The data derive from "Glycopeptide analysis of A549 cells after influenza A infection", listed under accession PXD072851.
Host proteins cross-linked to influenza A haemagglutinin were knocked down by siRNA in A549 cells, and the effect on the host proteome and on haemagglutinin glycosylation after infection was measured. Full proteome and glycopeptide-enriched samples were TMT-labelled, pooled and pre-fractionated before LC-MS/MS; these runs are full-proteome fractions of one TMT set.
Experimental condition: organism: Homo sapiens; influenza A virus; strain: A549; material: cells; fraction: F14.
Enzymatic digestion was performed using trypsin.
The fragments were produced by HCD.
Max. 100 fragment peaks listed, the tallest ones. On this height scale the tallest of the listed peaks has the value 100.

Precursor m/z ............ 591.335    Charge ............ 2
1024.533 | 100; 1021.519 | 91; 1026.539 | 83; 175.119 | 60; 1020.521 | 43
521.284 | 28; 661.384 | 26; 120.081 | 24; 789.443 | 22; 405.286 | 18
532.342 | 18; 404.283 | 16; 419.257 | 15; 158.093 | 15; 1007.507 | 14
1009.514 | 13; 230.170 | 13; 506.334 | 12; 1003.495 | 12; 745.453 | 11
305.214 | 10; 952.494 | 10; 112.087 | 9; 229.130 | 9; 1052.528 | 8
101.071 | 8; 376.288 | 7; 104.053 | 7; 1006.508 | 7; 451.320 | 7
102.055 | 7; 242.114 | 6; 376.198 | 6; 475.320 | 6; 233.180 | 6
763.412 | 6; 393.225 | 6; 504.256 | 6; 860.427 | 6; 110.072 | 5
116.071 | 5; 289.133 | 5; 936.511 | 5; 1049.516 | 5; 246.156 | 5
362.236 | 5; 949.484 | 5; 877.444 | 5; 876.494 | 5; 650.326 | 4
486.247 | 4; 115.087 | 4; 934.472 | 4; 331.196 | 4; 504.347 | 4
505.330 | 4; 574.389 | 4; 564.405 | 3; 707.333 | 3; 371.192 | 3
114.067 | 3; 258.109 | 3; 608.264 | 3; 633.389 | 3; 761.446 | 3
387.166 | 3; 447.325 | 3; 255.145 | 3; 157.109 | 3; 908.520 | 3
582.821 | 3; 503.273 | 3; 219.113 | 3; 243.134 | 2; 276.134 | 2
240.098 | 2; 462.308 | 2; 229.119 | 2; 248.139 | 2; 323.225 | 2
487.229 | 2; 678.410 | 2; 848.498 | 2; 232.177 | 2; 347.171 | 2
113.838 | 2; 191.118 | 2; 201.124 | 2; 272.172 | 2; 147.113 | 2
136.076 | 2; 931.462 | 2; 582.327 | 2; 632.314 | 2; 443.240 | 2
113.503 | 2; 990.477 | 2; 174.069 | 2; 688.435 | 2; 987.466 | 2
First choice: (tmtpro)-NLEQFAR, very high
Modifications: a TMTpro tag on the N-terminus; Theoretical neutral mass: 1180.6525 Da; Intensity explained: 33%; Backbone bonds with an ion: 6 of 6; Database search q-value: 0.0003; Source protein: ATP-dependent RNA helicase DDX24 (DDX24, Q9GZR7); Organism: Homo sapiens; Residues whose order the peaks leave open: none
Assignments: 101.07 [immonium Q], 102.06 [immonium E], 112.09 [immonium R-NH3], 120.08 [immonium F], 157.11 [y(1)-H2O+], 158.09 [y(1)-NH3+], 175.12 [y(1)+], 229.13 [y(2)-NH3+], 246.16 [y(2)+], 305.21 [cleaved tag], 347.17 [int(QFA)], 371.19 [int(LEQ)], 376.20 [y(3)-NH3+], 393.23 [y(3)+], 419.26 [b(1)+], 503.27 [y(4)-H2O+], 504.26 [y(4)-NH3+], 504.35 [a(2)+], 521.28 [y(4)+], 532.34 [b(2)+], 582.33 [parent-H2O++], 582.82 [parent-NH3++], 632.31 [y(5)-H2O+], 633.39 [a(3)+], 650.33 [y(5)+], 661.38 [b(3)+], 761.45 [a(4)+], 763.41 [y(6)+], 789.44 [b(4)+], 908.52 [a(5)+], 936.51 [b(5)+]